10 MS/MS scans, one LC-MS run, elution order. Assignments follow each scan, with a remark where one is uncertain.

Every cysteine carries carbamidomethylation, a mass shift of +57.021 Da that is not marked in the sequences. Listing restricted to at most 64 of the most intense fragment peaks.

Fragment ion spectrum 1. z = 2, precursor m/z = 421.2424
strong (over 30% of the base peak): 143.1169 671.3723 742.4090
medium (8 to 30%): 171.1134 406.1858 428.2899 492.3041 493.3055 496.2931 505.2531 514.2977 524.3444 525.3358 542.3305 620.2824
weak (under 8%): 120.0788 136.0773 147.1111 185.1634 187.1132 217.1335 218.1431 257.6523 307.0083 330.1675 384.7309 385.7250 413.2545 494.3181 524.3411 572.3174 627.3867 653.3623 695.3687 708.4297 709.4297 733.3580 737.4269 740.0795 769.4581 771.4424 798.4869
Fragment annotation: [(671.3723, "y6"), (143.1169, "a2"), (171.1134, "b2"), (542.3305, "y5"), (428.2899, "y4"), (653.3623, "y6-H2O"), (385.7250, "y7²⁺"), (147.1111, "y1"), (695.3687, "b7")]
Assignment: AVENPLAK (prob. 0.85); alternatively anything else (prob. 0.15)

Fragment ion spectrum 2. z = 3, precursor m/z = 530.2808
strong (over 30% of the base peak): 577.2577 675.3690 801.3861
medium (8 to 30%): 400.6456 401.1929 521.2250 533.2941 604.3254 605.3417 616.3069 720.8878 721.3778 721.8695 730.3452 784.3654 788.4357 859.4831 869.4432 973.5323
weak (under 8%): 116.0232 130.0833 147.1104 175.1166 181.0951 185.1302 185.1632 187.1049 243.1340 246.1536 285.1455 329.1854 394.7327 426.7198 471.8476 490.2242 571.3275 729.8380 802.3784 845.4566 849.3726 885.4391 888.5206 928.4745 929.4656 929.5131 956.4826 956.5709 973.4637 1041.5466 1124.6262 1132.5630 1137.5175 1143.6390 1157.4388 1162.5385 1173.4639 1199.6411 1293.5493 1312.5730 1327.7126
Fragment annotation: no ion series assigned
Assignment: none found

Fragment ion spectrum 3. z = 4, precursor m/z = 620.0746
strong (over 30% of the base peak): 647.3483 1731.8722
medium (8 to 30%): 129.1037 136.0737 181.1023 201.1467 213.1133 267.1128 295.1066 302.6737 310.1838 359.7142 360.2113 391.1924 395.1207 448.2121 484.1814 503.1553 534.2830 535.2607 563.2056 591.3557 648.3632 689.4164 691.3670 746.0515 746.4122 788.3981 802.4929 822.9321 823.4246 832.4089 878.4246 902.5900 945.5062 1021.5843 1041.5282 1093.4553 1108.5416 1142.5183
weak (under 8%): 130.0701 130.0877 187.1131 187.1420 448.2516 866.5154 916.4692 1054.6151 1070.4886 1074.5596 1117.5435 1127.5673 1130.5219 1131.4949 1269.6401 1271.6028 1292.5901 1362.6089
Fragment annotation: [(1731.8722, "y16"), (647.3483, "b6"), (136.0737, "immonium Y"), (689.4164, "y6"), (746.4122, "b7"), (802.4929, "y7"), (822.9321, "y15²⁺"), (130.0877, "y1-NH3")]
Assignment: AKGYNLVSDGTDSHMVLVSLKDK (prob. 0.60); alternatively anything else (prob. 0.40)

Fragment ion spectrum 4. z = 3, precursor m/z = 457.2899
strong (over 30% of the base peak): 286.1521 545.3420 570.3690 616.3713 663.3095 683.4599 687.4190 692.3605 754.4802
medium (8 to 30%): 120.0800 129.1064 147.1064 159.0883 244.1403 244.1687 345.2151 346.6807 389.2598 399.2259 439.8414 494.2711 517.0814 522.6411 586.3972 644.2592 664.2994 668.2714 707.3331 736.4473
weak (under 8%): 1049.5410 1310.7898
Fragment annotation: [(616.3713, "y6"), (570.3690, "b6"), (754.4802, "b8")]
Assignment: AVKTGIAIGLNKGK (prob. 0.40); alternatively anything else (prob. 0.60)

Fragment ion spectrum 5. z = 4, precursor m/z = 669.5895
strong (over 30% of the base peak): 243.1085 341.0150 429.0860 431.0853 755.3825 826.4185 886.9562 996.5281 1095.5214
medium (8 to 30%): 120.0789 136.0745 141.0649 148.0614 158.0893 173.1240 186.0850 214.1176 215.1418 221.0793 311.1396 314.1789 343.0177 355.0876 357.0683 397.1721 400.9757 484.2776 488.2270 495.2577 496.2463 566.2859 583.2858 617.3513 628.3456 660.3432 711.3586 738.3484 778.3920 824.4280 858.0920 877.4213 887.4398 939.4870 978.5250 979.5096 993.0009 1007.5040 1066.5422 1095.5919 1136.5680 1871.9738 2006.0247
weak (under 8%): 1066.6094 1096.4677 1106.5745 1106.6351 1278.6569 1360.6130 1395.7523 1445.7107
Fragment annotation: [(243.1085, "b3"), (886.9562, "y14²⁺"), (158.0893, "a2"), (628.3456, "y5"), (186.0850, "b2"), (711.3586, "y17³⁺"), (1066.5422, "y17²⁺"), (1136.5680, "b20-H2O²⁺"), (1871.9738, "y15"), (120.0789, "immonium F"), (136.0745, "immonium Y")]
Assignment: NAGTAEFLVDAQNRHYFIEINPR (prob. 0.35); alternatively anything else (prob. 0.65)
Probably co-isolated: AGNVGIATAFFNR [z=2] - y6 755.3825, y7 826.4185, y9 996.5281, y10 1095.5919

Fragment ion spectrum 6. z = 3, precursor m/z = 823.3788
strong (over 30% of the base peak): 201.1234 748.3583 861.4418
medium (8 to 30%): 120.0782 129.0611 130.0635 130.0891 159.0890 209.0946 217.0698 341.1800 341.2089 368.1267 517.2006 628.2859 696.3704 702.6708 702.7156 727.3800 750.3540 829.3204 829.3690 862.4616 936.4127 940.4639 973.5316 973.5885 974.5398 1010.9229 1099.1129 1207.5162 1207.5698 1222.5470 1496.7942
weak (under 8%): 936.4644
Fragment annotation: [(748.3583, "y7"), (861.4418, "y8"), (120.0782, "immonium F"), (159.0890, "immonium W"), (974.5398, "y9"), (1010.9229, "b16²⁺")]
Assignment: FKNSYEYECSWLLGENIGMK (prob. 0.60); alternatively anything else (prob. 0.40)

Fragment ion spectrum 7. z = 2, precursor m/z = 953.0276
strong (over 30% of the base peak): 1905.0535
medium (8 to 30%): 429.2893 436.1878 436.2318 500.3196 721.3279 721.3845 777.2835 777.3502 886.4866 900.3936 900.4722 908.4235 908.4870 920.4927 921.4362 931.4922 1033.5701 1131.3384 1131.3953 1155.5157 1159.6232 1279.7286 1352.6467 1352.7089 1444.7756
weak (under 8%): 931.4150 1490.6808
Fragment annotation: [(1905.0535, "precursor"), (920.4927, "y8"), (1033.5701, "y9"), (1279.7286, "y11")]
Assignment: TKAPIDFVIPEGIVYSR (prob. 0.60); alternatively anything else (prob. 0.40)

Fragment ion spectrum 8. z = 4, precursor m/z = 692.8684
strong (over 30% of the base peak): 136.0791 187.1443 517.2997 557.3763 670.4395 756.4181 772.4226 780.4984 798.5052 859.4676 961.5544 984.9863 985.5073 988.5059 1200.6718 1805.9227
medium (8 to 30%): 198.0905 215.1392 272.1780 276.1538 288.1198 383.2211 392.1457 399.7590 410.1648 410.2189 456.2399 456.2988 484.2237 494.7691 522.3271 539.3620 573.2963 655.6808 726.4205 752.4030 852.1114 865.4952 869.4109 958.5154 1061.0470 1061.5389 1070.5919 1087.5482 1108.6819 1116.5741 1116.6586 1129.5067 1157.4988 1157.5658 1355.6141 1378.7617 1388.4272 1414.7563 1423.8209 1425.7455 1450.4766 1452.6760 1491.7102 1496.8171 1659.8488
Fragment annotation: [(756.4181, "y13²⁺"), (988.5059, "y8"), (187.1443, "a2"), (1200.6718, "y10"), (215.1392, "b2"), (726.4205, "y6"), (752.4030, "y20³⁺"), (852.1114, "y22³⁺"), (1414.7563, "y12")]
Assignment: LTWLANTDDKVPVDLVDFDHLITK (prob. 0.90)

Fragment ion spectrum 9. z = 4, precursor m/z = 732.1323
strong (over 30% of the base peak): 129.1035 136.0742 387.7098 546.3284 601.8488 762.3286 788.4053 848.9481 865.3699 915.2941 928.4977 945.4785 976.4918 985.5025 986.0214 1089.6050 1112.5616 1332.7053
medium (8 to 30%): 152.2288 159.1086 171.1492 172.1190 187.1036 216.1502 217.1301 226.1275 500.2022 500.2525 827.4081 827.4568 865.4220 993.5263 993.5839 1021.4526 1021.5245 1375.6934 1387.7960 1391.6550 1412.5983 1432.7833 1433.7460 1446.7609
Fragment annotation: [(129.1035, "y1-H2O"), (848.9481, "y15²⁺"), (136.0742, "immonium Y"), (546.3284, "y5"), (601.8488, "y11²⁺"), (1089.6050, "y10"), (1112.5616, "b10-H2O"), (1432.7833, "y13")]
Assignment: MIIRNEQASSVYTTELIADMIKEAAK (prob. 0.60); alternatively anything else (prob. 0.40)

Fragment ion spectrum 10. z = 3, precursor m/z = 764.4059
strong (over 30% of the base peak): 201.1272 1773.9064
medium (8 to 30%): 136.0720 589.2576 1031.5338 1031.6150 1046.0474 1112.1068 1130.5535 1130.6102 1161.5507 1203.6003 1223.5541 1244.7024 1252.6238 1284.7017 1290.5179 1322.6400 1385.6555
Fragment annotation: [(1773.9064, "y15"), (201.1272, "b2"), (1046.0474, "y18²⁺"), (1130.6102, "y9")]
Assignment: SIFGIPGDFNLNLLEHLYTK (prob. 0.60); alternatively anything else (prob. 0.40)

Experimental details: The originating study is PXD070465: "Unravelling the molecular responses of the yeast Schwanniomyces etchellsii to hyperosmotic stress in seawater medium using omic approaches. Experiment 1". Protease for the digest: trypsin. The instrument in this experiment was TripleTOF 6600+.